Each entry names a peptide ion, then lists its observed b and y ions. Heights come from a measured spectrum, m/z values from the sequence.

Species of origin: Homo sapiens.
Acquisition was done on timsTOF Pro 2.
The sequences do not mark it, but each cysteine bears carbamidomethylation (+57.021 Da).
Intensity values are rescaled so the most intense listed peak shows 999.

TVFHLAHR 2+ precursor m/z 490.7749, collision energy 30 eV
312.178 366 y(2)
348.192 183 b(3)
383.215 999 y(3)
485.251 162 b(4)
496.299 637 y(4)
598.335 258 b(5)
633.358 204 y(5)
780.426 516 y(6)

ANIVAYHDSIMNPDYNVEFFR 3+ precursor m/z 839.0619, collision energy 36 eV
299.171 408 b(3)
398.240 310 b(4)
469.256 620 y(3)
469.277 379 b(5)
486.233 454 b(9)++
593.780 999 y(9)++
598.298 609 y(4)
632.340 333 b(6)
650.801 614 y(10)++
665.316 999 b(12)++
697.367 241 y(5)
713.843 632 b(13)++
716.322 729 y(11)++
769.399 390 b(7)
771.356 603 b(14)++
811.410 522 y(6)
816.380 52 y(13)++
884.426 207 b(8)
971.458 551 b(9)
974.473 597 y(7)
1023.954 500 y(16)++
1023.965 723 b(18)++
1084.542 396 b(10)
1089.500 339 y(8)
1109.007 562 y(18)++
1165.549 121 y(19)++
1186.553 230 y(9)
1215.583 344 b(11)
1300.596 597 y(10)
1329.626 379 b(12)

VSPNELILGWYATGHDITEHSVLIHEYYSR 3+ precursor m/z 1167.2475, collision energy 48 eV
633.828 999 y(10)++
640.330 954 b(6)
753.414 545 b(7)
866.498 745 b(8)
931.458 836 y(15)++
967.463 799 y(7)
1028.498 699 y(17)++
1317.622 826 y(22)++
1343.699 636 b(12)
1487.248 581 y(25)++
1532.749 672 y(12)

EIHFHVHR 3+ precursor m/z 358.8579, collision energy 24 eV
274.656 754 y(4)++
312.178 305 y(2)
348.190 388 y(5)++
380.193 339 b(3)
411.246 381 y(3)
416.720 999 y(6)++
450.727 302 b(7)++
473.262 468 y(7)++
527.261 192 b(4)
548.305 562 y(4)
695.374 942 y(5)
763.389 486 b(6)

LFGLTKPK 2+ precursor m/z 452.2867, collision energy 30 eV
261.160 270 b(2)
318.181 370 b(3)
372.261 235 y(3)
431.265 341 b(4)
473.308 434 y(4)
586.392 327 y(5)
643.414 999 y(6)
790.482 533 y(7)

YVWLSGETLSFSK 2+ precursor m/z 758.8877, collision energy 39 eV
381.213 248 y(3)
449.218 931 b(3)
468.245 497 y(4)
562.302 446 b(4)
581.329 502 y(5)
649.334 429 b(5)
682.377 711 y(6)
706.356 339 b(6)
811.420 248 y(7)
835.398 508 b(7)
868.441 751 y(8)
936.446 277 b(8)
955.473 768 y(9)
1049.530 293 b(9)
1068.557 999 y(10)
1254.636 773 y(11)
1353.705 372 y(12)

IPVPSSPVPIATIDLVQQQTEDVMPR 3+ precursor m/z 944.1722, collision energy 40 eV
272.172 603 y(2)
310.213 712 b(3)
403.212 999 y(3)
502.281 425 y(4)
581.329 415 b(6)
616.290 811 y(10)++
617.308 880 y(5)
746.350 504 y(6)
777.451 741 b(8)
779.880 781 y(13)++
847.398 633 y(7)
975.456 297 y(8)
987.587 237 b(10)
1058.625 593 b(11)
1103.515 712 y(9)
1159.672 564 b(12)
1231.574 791 y(10)
1387.783 574 b(14)

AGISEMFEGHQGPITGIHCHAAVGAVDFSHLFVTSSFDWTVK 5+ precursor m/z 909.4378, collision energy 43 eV
329.182 566 b(4)
347.229 470 y(3)
398.205 632 y(6)++
458.225 338 b(5)
530.232 588 b(10)++
533.308 411 y(4)
585.295 492 y(10)++
589.265 206 b(6)
622.772 757 b(12)++
648.335 543 y(5)
736.333 624 b(7)
783.901 749 y(13)++
795.404 521 y(6)
827.417 624 y(14)++
863.417 999 b(17)++
882.436 272 y(7)
900.951 338 y(15)++
931.946 727 b(18)++
958.465 521 y(16)++
969.468 463 y(8)
1007.999 646 y(17)++
1070.515 514 y(9)
1072.028 507 y(19)++
1080.491 602 b(20)++
1121.563 602 y(20)++
1151.528 918 b(22)++
1157.081 66 y(21)++
1169.584 610 y(10)
1187.515 375 b(11)
1192.600 330 y(22)++
1261.129 654 y(23)++
1314.626 889 b(26)++
1316.652 588 y(11)
1429.736 169 y(12)
1555.721 169 b(15)

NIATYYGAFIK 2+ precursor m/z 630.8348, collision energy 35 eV
228.134 781 b(2)
260.197 999 y(2)
299.171 517 b(3)
400.219 429 b(4)
407.265 341 y(3)
478.302 494 y(4)
535.324 488 y(5)
698.387 505 y(6)
726.346 646 b(6)
854.404 306 b(8)
861.451 852 y(7)
962.498 681 y(8)
1033.535 946 y(9)
1146.619 212 y(10)

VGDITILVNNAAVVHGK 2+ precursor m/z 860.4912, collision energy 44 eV
272.124 913 b(3)
341.193 401 y(3)
385.208 691 b(4)
440.262 419 y(4)
486.256 660 b(5)
539.330 456 y(5)
599.340 999 b(6)
610.367 542 y(6)
681.404 333 y(7)
712.424 358 b(7)
795.447 345 y(8)
811.492 579 b(8)
909.490 857 y(9)
1008.559 679 y(10)
1110.615 265 b(11)
1121.643 629 y(11)
1234.727 234 y(12)
1280.721 302 b(13)
1335.774 579 y(13)
1379.789 240 b(14)

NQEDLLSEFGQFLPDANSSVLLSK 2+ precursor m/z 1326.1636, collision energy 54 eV
487.178 947 b(4)
600.262 999 b(5)
713.346 783 b(6)
800.378 628 b(7)
1076.490 536 b(9)
1130.605 721 y(11)
1243.689 216 y(12)
1261.570 731 b(11)
1521.722 844 b(13)

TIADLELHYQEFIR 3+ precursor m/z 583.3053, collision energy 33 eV
218.139 32 y(3)++
286.176 266 b(3)
435.271 270 y(3)
496.751 647 y(7)++
514.287 172 b(5)
553.293 528 y(8)++
564.314 255 y(4)
617.814 424 y(9)++
674.356 460 y(10)++
692.373 183 y(5)
731.870 381 y(11)++
767.388 999 y(12)++
855.436 546 y(6)
893.473 251 b(8)
992.495 169 y(7)
1105.579 255 y(8)
1234.621 126 y(9)

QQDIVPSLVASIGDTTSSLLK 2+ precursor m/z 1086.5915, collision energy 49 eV
372.151 682 b(3)
485.235 391 b(4)
547.345 726 y(5)
584.304 999 b(5)
749.440 354 y(7)
768.389 416 b(7)
864.467 410 y(8)
881.473 329 b(8)
921.489 341 y(9)
980.541 565 b(9)
1034.573 323 y(10)
1051.578 143 b(10)
1121.605 546 y(11)
1192.642 242 y(12)
1291.710 155 y(13)
1588.879 68 y(16)